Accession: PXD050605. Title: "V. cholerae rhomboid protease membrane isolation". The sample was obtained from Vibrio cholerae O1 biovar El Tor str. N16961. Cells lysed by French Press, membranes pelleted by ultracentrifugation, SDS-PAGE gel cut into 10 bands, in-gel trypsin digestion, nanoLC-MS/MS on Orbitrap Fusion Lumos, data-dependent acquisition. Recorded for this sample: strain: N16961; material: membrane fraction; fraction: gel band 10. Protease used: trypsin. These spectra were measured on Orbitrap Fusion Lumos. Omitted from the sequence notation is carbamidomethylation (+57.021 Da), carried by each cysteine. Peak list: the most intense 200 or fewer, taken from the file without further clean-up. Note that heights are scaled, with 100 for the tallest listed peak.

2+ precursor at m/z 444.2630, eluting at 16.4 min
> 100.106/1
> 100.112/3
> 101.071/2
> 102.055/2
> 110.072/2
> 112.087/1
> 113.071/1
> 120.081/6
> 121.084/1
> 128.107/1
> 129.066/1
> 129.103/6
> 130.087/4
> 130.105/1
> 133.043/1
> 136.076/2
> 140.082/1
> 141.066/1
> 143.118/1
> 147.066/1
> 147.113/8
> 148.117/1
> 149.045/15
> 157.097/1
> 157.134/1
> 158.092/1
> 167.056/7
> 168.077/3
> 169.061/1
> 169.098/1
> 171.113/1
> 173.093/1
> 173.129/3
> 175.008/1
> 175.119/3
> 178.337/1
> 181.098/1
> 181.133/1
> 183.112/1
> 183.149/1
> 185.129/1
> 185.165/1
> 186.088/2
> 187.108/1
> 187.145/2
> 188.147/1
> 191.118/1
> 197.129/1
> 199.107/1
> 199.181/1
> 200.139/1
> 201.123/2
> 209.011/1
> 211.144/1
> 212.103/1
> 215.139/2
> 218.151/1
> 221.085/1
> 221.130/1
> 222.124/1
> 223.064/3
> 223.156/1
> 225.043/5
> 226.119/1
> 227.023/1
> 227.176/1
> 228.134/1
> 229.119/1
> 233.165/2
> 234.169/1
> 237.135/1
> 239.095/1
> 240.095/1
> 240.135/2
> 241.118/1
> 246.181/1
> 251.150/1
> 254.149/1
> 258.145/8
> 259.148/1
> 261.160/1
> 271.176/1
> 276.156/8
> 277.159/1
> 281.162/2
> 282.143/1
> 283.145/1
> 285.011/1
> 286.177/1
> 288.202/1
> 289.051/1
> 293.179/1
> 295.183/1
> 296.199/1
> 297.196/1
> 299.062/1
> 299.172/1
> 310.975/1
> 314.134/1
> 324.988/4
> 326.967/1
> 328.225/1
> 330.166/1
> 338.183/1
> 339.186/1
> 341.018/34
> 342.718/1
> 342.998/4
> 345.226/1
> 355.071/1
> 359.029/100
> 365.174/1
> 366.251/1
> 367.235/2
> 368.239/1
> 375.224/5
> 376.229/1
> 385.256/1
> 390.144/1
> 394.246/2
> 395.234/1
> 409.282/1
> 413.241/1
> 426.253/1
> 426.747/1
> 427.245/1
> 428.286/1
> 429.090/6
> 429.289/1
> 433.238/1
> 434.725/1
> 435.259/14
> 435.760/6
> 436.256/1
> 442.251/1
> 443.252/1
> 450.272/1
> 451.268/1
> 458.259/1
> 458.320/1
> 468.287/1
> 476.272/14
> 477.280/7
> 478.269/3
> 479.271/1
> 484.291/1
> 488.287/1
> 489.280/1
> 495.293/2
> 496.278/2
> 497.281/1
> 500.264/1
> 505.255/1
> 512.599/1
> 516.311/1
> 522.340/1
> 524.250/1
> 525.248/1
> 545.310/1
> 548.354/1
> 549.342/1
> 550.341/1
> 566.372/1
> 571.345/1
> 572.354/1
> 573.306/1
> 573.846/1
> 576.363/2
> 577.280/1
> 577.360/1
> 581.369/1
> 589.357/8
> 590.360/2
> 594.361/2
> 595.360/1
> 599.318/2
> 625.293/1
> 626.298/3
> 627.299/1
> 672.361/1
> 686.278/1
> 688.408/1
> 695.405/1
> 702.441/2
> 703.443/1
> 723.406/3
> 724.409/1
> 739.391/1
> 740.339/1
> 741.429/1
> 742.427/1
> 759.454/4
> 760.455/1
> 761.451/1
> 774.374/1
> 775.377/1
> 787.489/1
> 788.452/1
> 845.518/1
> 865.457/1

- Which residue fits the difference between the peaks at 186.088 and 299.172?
  The peaks are 113.084 apart, matching leucine or isoleucine (L/I) with residue mass 113.084.

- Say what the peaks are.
  476.272,y4
435.259,prec-H2O++
589.357,y5
147.113,y1
258.145,y2-H2O
276.156,y2
477.280,y4 M+1
435.760,prec-H2O++ M+1
129.103,y1-H2O
375.224,y3
130.087,y1-NH3
723.406,b7-H2O
168.077,b2-H2O
590.360,y5 M+1
101.071,a1
702.441,y6
102.055,imm. E
394.246,b4-H2O
281.162,b3-H2O
594.361,b6-H2O
496.278,b5-NH3
495.293,b5-H2O
186.088,b2
169.061,b2-NH3
571.345,y5-H2O
282.143,b3-NH3
724.409,b7-H2O M+1
158.092,a2
299.172,b3
330.166,int TVE
395.234,b4-NH3
458.259,y4-H2O
277.159,y2 M+1
703.443,y6 M+1
595.360,b6-H2O M+1
443.252,int LTVE
376.229,y3 M+1
286.177,y5-H2O++
259.148,y2-H2O M+1
342.718,y6-H2O++
130.105,y1-H2O M+1
497.281,b5-NH3 M+1
328.225,int LLT
295.183,y5++
271.176,a3
148.117,y1 M+1

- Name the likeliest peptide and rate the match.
  1. QGLLTVEK	high, 99%

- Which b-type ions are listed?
  b2 and b3.

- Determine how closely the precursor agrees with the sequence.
  We calculate m/z 444.2635, so the error is -1.1 ppm.

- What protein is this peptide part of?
  Aconitate hydratase B (VC_0604, Q9KUB8), residues 560 to 567.

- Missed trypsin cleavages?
  No, none.